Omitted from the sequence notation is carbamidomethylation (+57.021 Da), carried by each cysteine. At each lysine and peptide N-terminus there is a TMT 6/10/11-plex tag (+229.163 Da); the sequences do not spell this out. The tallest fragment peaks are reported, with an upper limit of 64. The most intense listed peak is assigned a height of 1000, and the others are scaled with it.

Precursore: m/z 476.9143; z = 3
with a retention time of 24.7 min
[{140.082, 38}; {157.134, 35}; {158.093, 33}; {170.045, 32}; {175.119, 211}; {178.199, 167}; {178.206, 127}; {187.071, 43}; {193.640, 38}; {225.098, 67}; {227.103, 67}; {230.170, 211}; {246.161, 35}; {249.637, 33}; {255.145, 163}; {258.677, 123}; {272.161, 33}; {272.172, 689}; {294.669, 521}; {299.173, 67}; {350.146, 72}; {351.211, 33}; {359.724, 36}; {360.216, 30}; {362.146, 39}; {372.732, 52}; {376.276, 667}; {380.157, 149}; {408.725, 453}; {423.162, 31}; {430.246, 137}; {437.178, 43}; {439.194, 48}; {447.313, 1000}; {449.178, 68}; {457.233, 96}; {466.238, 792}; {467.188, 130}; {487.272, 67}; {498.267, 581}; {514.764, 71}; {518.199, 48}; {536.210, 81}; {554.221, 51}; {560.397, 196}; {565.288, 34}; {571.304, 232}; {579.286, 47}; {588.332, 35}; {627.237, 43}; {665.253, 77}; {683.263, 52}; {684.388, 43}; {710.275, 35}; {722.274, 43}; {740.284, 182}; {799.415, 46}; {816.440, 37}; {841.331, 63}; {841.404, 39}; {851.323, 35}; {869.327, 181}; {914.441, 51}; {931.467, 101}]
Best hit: RSDLDDPEPR, 0.99
Formula: C56[13C]4H98N17[15N]O22
Calculated mass: 1427.7208 Da
Intensity explained: 51%
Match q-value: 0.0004
From protein: Eukaryotic elongation factor 2 kinase (Eef2k, O08796)
Location: 447-456
Measured neutral mass: 1427.721 Da
Order taken from the database: S2-D3
Ions assigned: 175.12 -> y_1; 272.17 -> y_2; 498.27 -> y_4; 249.64 -> y_4(2+); 841.40 -> y_7; 193.64 -> b_1(2+); 588.33 -> b_3; 294.67 -> b_3(2+); 351.21 -> b_4(2+); 816.44 -> b_5; 408.73 -> b_5(2+); 931.47 -> b_6; 466.24 -> b_6(2+); 514.76 -> b_7(2+); 579.29 -> b_8(2+); 158.09 -> y_1-NH3; 255.15 -> y_2-NH3; 571.30 -> b_3-NH3; 684.39 -> b_4-NH3; 799.42 -> b_5-NH3; 914.44 -> b_6-NH3; 457.23 -> b_6-H2O(2+); 227.10 -> int. PE; 230.17 -> tag ion

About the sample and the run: This sample is of Mus musculus origin. Conditions of this sample: run type: fraction series; material: liver; genotype: Hlcs floxed; time: 24 h fasted; tmt mix: eGFP-injected control and iCre-injected Hlcs liver knockout; fraction: 20. Peptides were produced with trypsin as the protease. Tandem mass spectra were obtained on Orbitrap Fusion Lumos by means of HCD fragmentation.